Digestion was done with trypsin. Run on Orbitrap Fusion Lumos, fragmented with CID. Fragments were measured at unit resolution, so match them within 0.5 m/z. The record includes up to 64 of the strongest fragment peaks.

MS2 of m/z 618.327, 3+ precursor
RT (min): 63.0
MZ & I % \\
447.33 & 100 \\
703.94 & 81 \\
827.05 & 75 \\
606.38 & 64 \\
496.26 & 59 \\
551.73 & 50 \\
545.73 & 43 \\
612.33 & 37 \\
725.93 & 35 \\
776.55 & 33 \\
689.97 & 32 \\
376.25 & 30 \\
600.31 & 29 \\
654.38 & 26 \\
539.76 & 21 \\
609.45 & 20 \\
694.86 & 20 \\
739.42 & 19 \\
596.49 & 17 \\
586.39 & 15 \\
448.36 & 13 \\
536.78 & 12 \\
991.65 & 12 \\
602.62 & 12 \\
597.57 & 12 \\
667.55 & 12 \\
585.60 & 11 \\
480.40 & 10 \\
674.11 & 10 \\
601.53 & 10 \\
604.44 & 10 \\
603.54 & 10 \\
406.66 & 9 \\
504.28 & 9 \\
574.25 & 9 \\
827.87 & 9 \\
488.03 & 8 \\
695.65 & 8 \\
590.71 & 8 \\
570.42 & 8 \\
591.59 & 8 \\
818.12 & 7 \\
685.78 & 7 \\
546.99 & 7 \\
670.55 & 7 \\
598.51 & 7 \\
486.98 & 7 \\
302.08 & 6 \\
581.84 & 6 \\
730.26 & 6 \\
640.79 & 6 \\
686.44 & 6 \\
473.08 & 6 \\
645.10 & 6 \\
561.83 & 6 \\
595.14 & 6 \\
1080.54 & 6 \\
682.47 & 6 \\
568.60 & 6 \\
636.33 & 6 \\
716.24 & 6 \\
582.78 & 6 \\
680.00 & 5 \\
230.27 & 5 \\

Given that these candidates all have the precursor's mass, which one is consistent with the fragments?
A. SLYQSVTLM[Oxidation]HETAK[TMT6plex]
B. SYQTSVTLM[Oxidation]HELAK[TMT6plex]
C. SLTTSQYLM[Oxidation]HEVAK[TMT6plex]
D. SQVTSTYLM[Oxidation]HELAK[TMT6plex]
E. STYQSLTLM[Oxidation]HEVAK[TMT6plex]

C.

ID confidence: secure
Fragment annotation: 302.08 b3, 376.25 y1, 406.66 y5++ or y8-H2O+++, 447.33 y2, 448.36 y2 M+1, 480.40 y6++, 536.78 y7++, 551.73 y12+++, 600.31 b6-H2O, 609.45 y8-H2O++, 612.33 p-H2O+++, 654.38 b11++, 682.47 y9++, 694.86 b12-H2O++, 703.94 b12++, 725.93 y10++, 739.42 b13++, 776.55 y11++, 827.05 y12++